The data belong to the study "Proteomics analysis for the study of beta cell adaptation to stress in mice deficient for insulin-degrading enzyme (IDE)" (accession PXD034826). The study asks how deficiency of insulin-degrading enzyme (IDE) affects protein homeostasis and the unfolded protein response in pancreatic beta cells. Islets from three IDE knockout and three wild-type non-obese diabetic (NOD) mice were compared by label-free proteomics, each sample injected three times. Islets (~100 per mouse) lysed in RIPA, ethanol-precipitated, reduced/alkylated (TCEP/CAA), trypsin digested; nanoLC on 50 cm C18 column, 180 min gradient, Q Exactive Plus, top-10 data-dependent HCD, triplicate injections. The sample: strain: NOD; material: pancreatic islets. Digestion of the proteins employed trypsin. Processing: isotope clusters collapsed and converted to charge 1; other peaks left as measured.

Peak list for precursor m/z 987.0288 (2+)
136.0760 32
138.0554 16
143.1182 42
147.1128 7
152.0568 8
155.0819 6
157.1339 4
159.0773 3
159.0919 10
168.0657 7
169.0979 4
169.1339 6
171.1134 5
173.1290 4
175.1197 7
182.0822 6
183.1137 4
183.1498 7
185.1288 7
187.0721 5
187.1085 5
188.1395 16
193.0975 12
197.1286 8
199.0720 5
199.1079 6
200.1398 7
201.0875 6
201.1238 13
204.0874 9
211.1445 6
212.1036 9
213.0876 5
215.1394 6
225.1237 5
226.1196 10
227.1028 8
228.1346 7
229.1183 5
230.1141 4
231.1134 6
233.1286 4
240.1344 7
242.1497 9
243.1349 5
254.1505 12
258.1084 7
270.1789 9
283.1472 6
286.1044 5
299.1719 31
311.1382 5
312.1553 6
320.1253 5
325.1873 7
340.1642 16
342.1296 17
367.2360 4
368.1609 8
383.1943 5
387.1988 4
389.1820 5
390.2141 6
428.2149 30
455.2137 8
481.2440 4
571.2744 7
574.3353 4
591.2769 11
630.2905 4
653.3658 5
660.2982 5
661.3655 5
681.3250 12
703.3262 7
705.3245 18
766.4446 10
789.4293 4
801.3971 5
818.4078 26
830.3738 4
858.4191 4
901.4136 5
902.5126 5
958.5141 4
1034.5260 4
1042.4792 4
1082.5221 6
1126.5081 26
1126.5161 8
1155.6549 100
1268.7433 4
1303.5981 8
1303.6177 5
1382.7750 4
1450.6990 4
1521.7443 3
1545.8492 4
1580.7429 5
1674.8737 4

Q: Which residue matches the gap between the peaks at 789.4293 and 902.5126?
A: Here the gap is 113.0833, a match for leucine or isoleucine (L/I) with its residue mass of 113.0841.

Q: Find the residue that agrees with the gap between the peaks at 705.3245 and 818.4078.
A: A difference of 113.0833 is observed; it matches leucine or isoleucine (L/I), residue mass 113.0841.

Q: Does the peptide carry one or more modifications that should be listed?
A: Yes. Reportable: carbamidomethylation on the N-terminus.

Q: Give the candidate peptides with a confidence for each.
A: (+57.02)-LQEYNIPGVIQSAIGWK 90%

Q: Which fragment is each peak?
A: imm Y = 136.08, a1 = 143.12, y1 = 147.11, imm W = 159.09, b1 = 171.11, internal AIG = 242.15, internal PGV = 254.15, b2 = 299.17, internal NIP = 325.19, internal IPGV = 367.24, y3 = 390.21, b3 = 428.21, y5 = 574.34, b4 = 591.28, y6 = 661.37, b5 = 705.32, y7 = 789.43, b6 = 818.41, y8 = 902.51, y11 = 1155.65, y12 = 1268.74, y13 = 1382.78, y14 = 1545.85, y15 = 1674.87